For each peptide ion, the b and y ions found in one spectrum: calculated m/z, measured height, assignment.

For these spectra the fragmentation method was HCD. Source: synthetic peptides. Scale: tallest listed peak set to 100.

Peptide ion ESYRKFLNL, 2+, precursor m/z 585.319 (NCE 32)
132.1019(22) y1
217.0819(6) b2
246.1448(53) y2
406.2085(23) b6^2+
462.7505(23) b7^2+
519.7720(60) b8^2+
536.2463(16) b4
664.3413(30) b5
811.4097(56) b6
924.4938(100) b7
953.5567(17) y7
1038.5367(15) b8

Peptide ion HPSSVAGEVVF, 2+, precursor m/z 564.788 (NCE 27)
166.0863(58) y1
235.1190(5) b2
265.1547(26) y2
318.6586(2) b7^2+
383.1799(17) b8^2+
432.7141(11) b9^2+
482.2484(3) b10^2+
508.2514(3) b5
550.2871(1) y5
579.2885(8) b6
636.3100(5) b7
765.3526(71) b8
864.4210(100) b9
963.4894(25) b10

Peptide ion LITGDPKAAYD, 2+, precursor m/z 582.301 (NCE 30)
134.0448(13) y1
227.1754(60) b2
297.1081(16) y2
328.2231(8) b3
469.2167(3) y9^2+
567.2773(3) y5
664.3301(100) y6
779.3570(5) y7
836.3785(14) y8
867.4935(13) b9
937.4261(89) y9
1050.5103(5) y10

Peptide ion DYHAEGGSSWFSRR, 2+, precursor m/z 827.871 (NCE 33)
175.1190(43) y1
416.1565(46) b3
487.1936(18) b4
520.2570(10) y9^2+
616.2361(15) b5
620.2969(6) y11^2+
673.2576(3) b6
688.8264(20) y12^2+
770.3580(100) y13^2+
1039.5068(10) y9
1168.5494(6) y10
1239.5865(8) y11
1480.6240(6) b13

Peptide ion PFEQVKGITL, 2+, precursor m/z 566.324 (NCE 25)
132.1019(19) y1
233.1496(87) y2
245.1284(65) b2
374.1711(31) b3
393.7109(4) b7^2+
403.2551(2) y4
450.2529(16) b8^2+
500.7767(47) b9^2+
502.2296(24) b4
517.7977(6) y9^2+
531.3501(28) y5
601.2980(41) b5
630.4185(20) y6
729.3930(13) b6
758.4771(29) y7
786.4145(13) b7
887.5197(100) y8
899.4985(67) b8
1000.5462(18) b9
1034.5880(41) y9

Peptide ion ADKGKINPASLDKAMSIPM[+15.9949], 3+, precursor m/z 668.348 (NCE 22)
166.0532(3) y1
263.1060(100) y2
376.1901(1) y3
448.2534(5) b9^2+
491.7694(1) b10^2+
548.3115(1) b11^2+
705.3910(1) b14^2+
727.4097(2) b7
770.9113(4) b15^2+
814.4272(4) b16^2+
870.9693(98) b17^2+
1108.5377(2) y10

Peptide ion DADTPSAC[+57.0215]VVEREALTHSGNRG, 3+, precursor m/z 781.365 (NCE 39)
187.0713(85) b2
232.1404(7) y2
302.0983(63) b3
346.1833(4) y3
403.1460(14) b4
403.2048(14) y4
490.2368(29) y5
599.3078(29) y11^2+
627.2958(24) y6
663.8291(8) y12^2+
713.3633(17) y13^2+
728.3434(25) y7
762.8975(15) y14^2+
841.4275(17) y8
842.9128(20) y15^2+
878.4314(24) y16^2+
912.4646(21) y9
921.9474(55) y17^2+
970.4738(100) y18^2+
1020.9976(9) y19^2+
1041.5072(14) y10

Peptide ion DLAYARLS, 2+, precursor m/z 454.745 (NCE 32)
106.0499(5) y1
219.1339(1) y2
229.1183(40) b2
300.1554(7) b3
305.1714(1) y5^2+
375.2350(4) y3
402.2242(1) b7^2+
446.2722(27) y4
609.3355(58) y5
680.3726(100) y6
690.3569(3) b6
803.4410(3) b7

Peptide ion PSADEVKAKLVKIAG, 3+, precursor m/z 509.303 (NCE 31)
147.0764(23) y2
185.0921(25) b2
256.1292(6) b3
260.1605(10) y3
364.7551(4) y7^2+
371.1561(14) b4
388.2554(11) y4
399.7032(6) b8^2+
400.2737(8) y8^2+
463.7507(12) b9^2+
464.3211(5) y9^2+
487.3239(7) y5
500.1987(19) b5
513.8553(17) y10^2+
520.2928(6) b10^2+
569.8270(12) b11^2+
578.3766(11) y11^2+
599.2672(10) b6
600.4079(13) y6
633.8745(31) b12^2+
635.8901(14) y12^2+
671.4086(48) y13^2+
690.4165(15) b13^2+
714.9247(100) y14^2+
727.3621(6) b7
728.5029(8) y7
798.3992(4) b8
799.5400(11) y8
927.6349(6) y9
1138.6466(3) b11